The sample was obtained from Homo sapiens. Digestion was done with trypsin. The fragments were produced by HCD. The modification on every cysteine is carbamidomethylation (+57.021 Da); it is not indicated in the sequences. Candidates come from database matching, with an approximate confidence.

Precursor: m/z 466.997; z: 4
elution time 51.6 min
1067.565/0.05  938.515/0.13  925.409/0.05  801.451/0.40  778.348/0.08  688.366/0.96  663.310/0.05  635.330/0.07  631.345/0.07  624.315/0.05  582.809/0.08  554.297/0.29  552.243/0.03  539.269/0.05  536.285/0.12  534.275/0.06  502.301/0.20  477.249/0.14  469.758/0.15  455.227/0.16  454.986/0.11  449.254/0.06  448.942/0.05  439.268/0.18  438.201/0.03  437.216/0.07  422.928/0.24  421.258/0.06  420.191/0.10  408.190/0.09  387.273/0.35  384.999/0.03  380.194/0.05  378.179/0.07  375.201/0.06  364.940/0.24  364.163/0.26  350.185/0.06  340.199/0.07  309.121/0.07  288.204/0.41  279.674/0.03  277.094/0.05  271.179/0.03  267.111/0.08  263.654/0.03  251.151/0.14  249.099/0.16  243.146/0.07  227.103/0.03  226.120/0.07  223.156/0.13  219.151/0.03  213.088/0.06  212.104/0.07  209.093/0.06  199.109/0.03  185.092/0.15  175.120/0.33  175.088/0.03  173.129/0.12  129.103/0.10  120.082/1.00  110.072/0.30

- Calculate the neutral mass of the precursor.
  1863.959 Da, where the mass equals 4 times (m/z − 1.00728).

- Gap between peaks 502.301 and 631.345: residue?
  For a gap of 129.044, the match is glutamate (E), with residue mass 129.043.

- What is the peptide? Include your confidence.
  DPNKVFPEHIGEDVLR - 0.99

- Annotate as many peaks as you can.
  110.072 = immonium H | 120.082 = immonium F | 175.120 = y1 | 185.092 = a2 | 199.109 = PE-CO internal | 209.093 = PE-H2O internal | 212.104 = PN internal | 213.088 = b2 | 223.156 = HI-CO internal | 227.103 = PE internal | 243.146 = NK internal | 249.099 = EH-H2O internal | 251.151 = HI internal | 267.111 = EH internal | 271.179 = y2-NH3 | 288.204 = y2 | 309.121 = b3-H2O | 340.199 = PNK internal | 364.163 = PEH internal | 380.194 = EHI internal | 387.273 = y3 | 437.216 = b4-H2O | 438.201 = b4-NH3 | 439.268 = PNKV internal | 455.227 = b4 | 469.758 = y8++ | 477.249 = PEHI internal | 502.301 = y4 | 534.275 = y9++ | 536.285 = b5-H2O | 554.297 = b5 | 582.809 = y10++ | 631.345 = y5 | 663.310 = PEHIGE internal | 688.366 = y6 | 801.451 = y7 | 938.515 = y8

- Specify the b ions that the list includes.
  b2, b4 and b5.

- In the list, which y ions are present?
  y1, y2, y3, y4, y5, y6, y7, y8, y9 and y10.

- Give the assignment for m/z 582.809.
  m/z 582.809: y10++, the last 10 residues (PEHIGEDVLR), charge 2+.

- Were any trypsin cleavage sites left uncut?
  Total missed: 1 (after K4).